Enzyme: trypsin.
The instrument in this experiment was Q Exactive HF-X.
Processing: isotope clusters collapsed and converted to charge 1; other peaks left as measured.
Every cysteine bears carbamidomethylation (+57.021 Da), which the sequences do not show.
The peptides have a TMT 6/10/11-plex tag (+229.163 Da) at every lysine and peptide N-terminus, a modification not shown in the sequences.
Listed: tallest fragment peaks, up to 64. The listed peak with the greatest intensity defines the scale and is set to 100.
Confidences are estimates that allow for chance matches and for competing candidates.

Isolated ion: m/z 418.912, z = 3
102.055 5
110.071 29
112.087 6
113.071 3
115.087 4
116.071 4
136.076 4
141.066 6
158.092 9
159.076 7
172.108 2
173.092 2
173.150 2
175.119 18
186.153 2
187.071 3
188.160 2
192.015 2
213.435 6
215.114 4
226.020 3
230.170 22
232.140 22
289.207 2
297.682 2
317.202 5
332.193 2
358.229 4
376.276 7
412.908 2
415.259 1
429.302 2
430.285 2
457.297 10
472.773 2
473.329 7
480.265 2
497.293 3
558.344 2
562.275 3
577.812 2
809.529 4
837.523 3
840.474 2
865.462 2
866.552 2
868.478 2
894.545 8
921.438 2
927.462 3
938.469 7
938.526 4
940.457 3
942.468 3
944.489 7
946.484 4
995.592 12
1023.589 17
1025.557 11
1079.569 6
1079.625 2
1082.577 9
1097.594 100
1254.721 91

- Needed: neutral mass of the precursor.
  The calculation (m/z − 1.00728) × 3 returns 1253.714 Da.

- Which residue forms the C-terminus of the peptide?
  Arginine, i.e. R.

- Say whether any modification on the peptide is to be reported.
  None to report.

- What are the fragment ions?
  102.06	immonium E
112.09	immonium R-NH3
136.08	immonium Y
158.09	y1-NH3
175.12	y1
215.11	y2-NH3
230.17	cleaved tag
232.14	y2
289.21	a1
317.20	b1
412.91	prec-H2O+++
480.27	b2
809.53	a3
837.52	b3
866.55	a4
894.55	b4
938.53	y6
995.59	a5
1023.59	b5
1254.72	prec

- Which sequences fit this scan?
  1. SYKGEGR, 99%

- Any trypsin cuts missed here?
  Yes, 1: after K3.

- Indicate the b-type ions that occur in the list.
  b1, b2, b3, b4 and b5.

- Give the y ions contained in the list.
  y1, y2 and y6.

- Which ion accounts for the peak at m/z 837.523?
  m/z 837.523 corresponds to b3, i.e. the first 3 residues (SYK), charge 1+.